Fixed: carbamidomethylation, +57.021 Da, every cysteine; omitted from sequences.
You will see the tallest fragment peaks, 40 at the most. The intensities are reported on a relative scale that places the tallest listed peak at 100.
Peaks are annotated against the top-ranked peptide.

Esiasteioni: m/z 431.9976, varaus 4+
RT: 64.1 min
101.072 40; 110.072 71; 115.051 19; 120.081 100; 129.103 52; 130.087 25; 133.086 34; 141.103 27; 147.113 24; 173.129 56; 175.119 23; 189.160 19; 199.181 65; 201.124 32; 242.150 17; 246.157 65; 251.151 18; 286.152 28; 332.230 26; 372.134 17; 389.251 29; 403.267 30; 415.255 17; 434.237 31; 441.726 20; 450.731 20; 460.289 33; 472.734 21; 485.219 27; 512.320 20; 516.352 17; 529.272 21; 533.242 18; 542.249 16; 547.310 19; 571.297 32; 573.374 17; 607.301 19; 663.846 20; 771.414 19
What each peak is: y1 +R = 175.119 | y4 +AST = 434.237 | y5 +H = 571.297 | y5^2 = 286.152 | y7 +SL = 771.414 | y8^2 +E = 450.731 | b4 = 512.320 | y8-18^2 = 441.726 | imm(H) = 110.072
What it could be:
1. K(+114.04)IGVLSLESLHASTR, 90%
Modified residues: a diglycine remnant of ubiquitin on K1
Formula: C74H129N23O24
Explained intensity: 22%
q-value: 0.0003
Source protein: Intermembrane lipid transfer protein VPS13B (VPS13B, Q7Z7G8)
Protein positions: 1912-1926
Protein's organism: Homo sapiens
Neutral mass: 1723.961 Da
Stretches of unproven order: K1-V4, L5-L7, S9-L10, A12-T14

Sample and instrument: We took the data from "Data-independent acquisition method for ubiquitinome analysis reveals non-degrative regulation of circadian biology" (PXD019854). In terms of species, the sample is from Homo sapiens. The study develops a data-independent acquisition workflow for antibody-enriched diGly (ubiquitin remnant) peptides and applies it to TNF signaling and the circadian ubiquitinome in human cell lines. The sample: strain: U2OS; material: cells; treatment: MG132 (proteasome inhibitor); dose: 10 µM; time: 4 h; medium: DMEM with 10% fetal bovine serum; extract: diGly (K-ε-GG) antibody enrichment; fraction: pool P2. The digest was prepared with trypsin. Mass spectrometer: Q Exactive. Fragmentation method: HCD.